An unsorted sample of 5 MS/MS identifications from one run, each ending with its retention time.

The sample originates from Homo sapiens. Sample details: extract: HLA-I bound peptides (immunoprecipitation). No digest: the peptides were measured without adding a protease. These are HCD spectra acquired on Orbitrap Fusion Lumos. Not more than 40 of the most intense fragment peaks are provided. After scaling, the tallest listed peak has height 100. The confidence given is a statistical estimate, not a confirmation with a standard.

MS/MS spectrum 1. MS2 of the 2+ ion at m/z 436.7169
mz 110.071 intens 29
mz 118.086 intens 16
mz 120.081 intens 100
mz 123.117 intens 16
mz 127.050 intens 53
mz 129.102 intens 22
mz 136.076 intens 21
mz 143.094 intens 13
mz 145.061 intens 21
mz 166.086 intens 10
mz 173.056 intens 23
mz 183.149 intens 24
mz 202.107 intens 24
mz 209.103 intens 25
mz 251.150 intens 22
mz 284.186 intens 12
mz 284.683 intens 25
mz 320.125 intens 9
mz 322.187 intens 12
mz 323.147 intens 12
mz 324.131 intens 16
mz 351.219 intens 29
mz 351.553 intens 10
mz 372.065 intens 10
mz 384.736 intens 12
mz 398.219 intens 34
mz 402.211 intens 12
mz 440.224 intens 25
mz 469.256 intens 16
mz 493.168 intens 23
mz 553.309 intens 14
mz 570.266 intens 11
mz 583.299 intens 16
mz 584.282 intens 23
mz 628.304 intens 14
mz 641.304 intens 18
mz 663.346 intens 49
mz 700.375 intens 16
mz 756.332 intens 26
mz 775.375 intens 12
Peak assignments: 118.086 is y1 +V, 440.224 is y4 +HAN, 553.309 is y5 +I, 700.375 is y6 +F, 173.056 is b2 +GD, 320.125 is b3 +F, 570.266 is b5 +IH, 641.304 is b6 +A, 145.061 is a2, 322.187 is IHA internal, 323.147 is HAN internal, 398.219 is FIH internal, 469.256 is FIHA internal, 110.071 is immonium H, 120.081 is immonium F
Proposed sequence: GDFIHANV
Confidence in the match: 0.99
RT (min): 51.5

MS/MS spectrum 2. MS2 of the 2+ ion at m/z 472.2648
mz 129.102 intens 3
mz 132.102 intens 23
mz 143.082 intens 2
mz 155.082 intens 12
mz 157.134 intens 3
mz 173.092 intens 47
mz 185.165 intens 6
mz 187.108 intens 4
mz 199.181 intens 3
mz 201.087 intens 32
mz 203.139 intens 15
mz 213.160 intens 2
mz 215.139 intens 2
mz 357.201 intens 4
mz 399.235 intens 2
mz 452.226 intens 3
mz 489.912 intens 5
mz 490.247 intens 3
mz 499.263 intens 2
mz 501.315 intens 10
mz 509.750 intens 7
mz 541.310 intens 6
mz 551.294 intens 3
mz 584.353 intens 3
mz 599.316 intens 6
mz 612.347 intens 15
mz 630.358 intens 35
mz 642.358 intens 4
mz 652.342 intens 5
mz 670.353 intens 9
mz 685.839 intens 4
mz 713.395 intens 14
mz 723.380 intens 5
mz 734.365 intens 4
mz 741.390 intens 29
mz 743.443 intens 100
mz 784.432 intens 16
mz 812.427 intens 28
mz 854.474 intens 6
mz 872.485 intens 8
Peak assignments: 132.102 is y1 +L, 203.139 is y2 +A, 501.315 is y5 +RAA, 630.358 is y6 +E, 743.443 is y7 +L, 872.485 is y8 +E, 201.087 is b2 +AE, 599.316 is b5 +LER, 670.353 is b6 +A, 741.390 is b7 +A, 812.427 is b8 +A, 612.347 is y6-H2O, 854.474 is y8-H2O, 652.342 is b6-H2O, 723.380 is b7-H2O, 173.092 is a2, 642.358 is a6, 713.395 is a7, 784.432 is a8, 143.082 is AA internal, 399.235 is LER internal
Proposed sequence: AELERAAAL
Confidence in the match: 0.99
RT (min): 45.2

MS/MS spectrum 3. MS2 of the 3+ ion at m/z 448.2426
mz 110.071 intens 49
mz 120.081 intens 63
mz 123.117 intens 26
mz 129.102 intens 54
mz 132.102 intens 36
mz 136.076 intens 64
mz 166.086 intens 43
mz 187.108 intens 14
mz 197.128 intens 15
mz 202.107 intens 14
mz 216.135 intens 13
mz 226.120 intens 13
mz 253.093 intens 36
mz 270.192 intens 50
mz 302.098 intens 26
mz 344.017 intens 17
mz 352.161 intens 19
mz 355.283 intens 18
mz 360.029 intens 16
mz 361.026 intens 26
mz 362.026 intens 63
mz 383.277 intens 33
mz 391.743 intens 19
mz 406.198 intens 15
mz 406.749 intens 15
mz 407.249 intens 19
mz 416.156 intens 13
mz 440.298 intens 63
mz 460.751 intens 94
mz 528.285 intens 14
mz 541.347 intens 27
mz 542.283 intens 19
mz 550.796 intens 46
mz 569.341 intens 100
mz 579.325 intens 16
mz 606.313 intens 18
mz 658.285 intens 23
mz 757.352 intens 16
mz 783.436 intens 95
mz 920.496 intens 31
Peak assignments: 132.102 is y1 +L, 270.192 is b2 +RL, 383.277 is b3 +L, 440.298 is b4 +G, 569.341 is b5 +E, 783.436 is b7 +VD, 920.496 is b8 +H, 460.751 is b8(2+), 542.283 is b9(2+) +Y, 606.313 is b10(2+) +Q, 406.198 is y3-NH3, 658.285 is y5-NH3, 757.352 is y6-NH3, 355.283 is a3, 541.347 is a5, 253.093 is DH internal, 352.161 is VDH internal, 416.156 is DHY internal, 110.071 is immonium H, 136.076 is immonium Y
Proposed sequence: RLLGEVDHYQL
Confidence in the match: 0.99
RT (min): 58.4

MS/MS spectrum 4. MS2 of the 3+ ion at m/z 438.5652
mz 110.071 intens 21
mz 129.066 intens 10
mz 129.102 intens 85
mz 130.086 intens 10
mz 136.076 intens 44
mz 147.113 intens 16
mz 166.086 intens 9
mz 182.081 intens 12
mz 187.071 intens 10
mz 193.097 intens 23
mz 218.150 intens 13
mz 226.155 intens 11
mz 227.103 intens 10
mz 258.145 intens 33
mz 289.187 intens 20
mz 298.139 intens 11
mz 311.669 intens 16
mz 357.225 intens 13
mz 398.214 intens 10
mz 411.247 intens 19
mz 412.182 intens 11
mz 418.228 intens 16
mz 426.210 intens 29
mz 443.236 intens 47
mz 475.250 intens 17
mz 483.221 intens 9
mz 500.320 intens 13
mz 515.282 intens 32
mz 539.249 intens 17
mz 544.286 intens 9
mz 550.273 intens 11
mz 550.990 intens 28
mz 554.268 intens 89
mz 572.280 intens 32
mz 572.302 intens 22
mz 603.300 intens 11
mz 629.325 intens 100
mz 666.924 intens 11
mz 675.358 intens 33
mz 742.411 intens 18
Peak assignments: 147.113 is y1 +K, 218.150 is y2 +A, 289.187 is y3 +A, 418.228 is y4 +E, 515.282 is y5 +P, 258.145 is y5(2+), 572.302 is y6 +G, 629.325 is y7 +G, 742.411 is y8 +L, 572.280 is b5, 129.102 is y1-H2O, 130.086 is y1-NH3, 426.210 is b4-H2O, 554.268 is b5-H2O, 544.286 is a5, 227.103 is PE internal, 298.139 is PEA internal, 443.236 is SRAQ internal
Proposed sequence: ESRAQLGGPEAAK
Confidence in the match: 0.99
RT (min): 26.4

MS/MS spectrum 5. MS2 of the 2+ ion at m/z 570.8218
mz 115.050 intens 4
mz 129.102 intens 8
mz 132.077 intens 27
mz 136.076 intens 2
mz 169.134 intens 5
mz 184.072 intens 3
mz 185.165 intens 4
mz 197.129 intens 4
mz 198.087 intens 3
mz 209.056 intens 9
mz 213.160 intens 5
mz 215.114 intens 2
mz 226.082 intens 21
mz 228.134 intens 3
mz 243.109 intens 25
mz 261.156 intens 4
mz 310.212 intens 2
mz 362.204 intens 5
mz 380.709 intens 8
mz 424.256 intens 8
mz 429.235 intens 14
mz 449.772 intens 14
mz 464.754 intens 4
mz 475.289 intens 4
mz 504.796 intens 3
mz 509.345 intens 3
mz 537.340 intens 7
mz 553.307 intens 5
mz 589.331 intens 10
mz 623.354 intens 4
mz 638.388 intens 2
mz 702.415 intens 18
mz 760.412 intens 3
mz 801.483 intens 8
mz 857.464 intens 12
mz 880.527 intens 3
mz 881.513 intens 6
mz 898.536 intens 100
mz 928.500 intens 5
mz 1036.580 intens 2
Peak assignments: 261.156 is y2 +NK, 362.204 is y3 +T, 475.289 is y4 +I, 589.331 is y5 +N, 702.415 is y6 +L, 801.483 is y7 +V, 898.536 is y8 +P, 449.772 is y8(2+), 243.109 is b2 +NQ, 129.102 is y1-H2O, 880.527 is y8-H2O, 881.513 is y8-NH3, 504.796 is y9-H2O(2+), 226.082 is b2-NH3, 215.114 is a2, 169.134 is PV-CO internal, 185.165 is VL-CO internal, 197.129 is PV internal, 213.160 is VL internal, 228.134 is LN internal, 310.212 is PVL internal, 424.256 is PVLN internal, 537.340 is PVLNI internal, 638.388 is PVLNIT internal
Proposed sequence: NQPVLNITNK
Confidence in the match: 0.99
RT (min): 45.8